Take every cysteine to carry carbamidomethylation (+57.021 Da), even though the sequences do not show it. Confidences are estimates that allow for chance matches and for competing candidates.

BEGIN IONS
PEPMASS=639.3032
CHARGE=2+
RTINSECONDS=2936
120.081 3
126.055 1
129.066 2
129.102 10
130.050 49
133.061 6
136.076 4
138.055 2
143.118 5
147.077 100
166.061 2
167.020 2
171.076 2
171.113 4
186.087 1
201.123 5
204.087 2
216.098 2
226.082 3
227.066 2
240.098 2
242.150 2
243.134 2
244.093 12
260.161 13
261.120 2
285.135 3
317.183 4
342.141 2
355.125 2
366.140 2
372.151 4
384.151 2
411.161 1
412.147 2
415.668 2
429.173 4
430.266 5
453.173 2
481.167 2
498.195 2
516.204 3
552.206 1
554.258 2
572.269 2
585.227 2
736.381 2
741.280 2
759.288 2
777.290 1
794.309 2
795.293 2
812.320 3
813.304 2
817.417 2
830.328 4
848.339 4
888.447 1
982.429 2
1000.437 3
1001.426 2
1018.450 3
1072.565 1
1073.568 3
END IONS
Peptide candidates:
1. DQQGSSSSALGLQ	secure
Modifications: none
Chemical formula: C50H84N16O23
Calculated mass: 1276.5895 Da
Mass error: +1.8 ppm
Intensity explained: 75%
Bonds covered: 8 of 12
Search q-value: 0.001
Measured neutral mass: 1276.592 Da
Peptide ends: one end was not made by the enzyme
Order not shown by the fragments: D1-Q2, S6-A9
Peak identities:
y1-H2O	129.066
y1-NH3	130.050
internal LG-CO	143.118
y1	147.077
internal LG	171.113
internal QG	186.087
a2	216.098
b2-H2O	226.082
b2-NH3	227.066
y2-H2O	242.150
y2-NH3	243.134
b2	244.093
y2	260.161
y3	317.183
b3-NH3	355.125
b3	372.151
b4-H2O	411.161
b4-NH3	412.147
b4	429.173
y4	430.266
b5-H2O	498.195
b5	516.204
b6-H2O	585.227
b8-H2O	759.288
b9-H2O	830.328
b9	848.339
y10-H2O	888.447
b11-H2O	1000.437
b11-NH3	1001.426
b11	1018.450

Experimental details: Enzymatic digestion was performed using Asp-N. Instrument: Orbitrap Exploris 480 (fragmentation by HCD).